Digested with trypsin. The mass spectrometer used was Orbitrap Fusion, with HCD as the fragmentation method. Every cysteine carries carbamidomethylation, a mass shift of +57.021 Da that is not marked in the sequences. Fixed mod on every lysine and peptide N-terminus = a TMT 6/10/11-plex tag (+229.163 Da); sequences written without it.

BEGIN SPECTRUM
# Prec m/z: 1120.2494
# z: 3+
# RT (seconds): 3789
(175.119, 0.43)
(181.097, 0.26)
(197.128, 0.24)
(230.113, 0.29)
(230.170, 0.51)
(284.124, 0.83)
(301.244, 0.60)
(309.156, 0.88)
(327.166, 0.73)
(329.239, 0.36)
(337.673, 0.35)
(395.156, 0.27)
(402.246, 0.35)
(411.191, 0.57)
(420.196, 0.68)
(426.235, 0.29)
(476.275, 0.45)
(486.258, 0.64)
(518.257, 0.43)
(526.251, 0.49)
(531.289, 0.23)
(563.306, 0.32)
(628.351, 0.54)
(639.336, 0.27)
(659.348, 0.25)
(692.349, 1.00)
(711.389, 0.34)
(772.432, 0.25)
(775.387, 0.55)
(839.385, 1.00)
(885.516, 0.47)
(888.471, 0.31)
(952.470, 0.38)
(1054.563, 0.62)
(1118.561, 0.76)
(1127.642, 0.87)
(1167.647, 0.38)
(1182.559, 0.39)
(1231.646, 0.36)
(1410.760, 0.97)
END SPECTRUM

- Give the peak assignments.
  175.119 = y1, 197.128 = VP internal, 230.113 = TQ internal, 230.170 = whole tag, 284.124 = PAD internal, 301.244 = a1, 309.156 = PTQ-H2O internal, 327.166 = PTQ internal, 329.239 = b1, 402.246 = y3, 426.235 = VPTQ internal, 476.275 = b2, 526.251 = PADLE internal, 531.289 = y4, 563.306 = b3, 628.351 = b4-CH4SO, 639.336 = PADLEL internal, 659.348 = y5, 692.349 = b4, 772.432 = y6, 775.387 = b5-CH4SO, 839.385 = b5, 885.516 = y7, 888.471 = b6-CH4SO, 952.470 = b6, 1118.561 = b8-CH4SO, 1127.642 = y9, 1182.559 = b8, 1231.646 = b9-CH4SO, 1410.760 = y12

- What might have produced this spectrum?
    VM(+15.99)SEM(+15.99)LTELVPTQVEPADLELLQELNR, probability 99%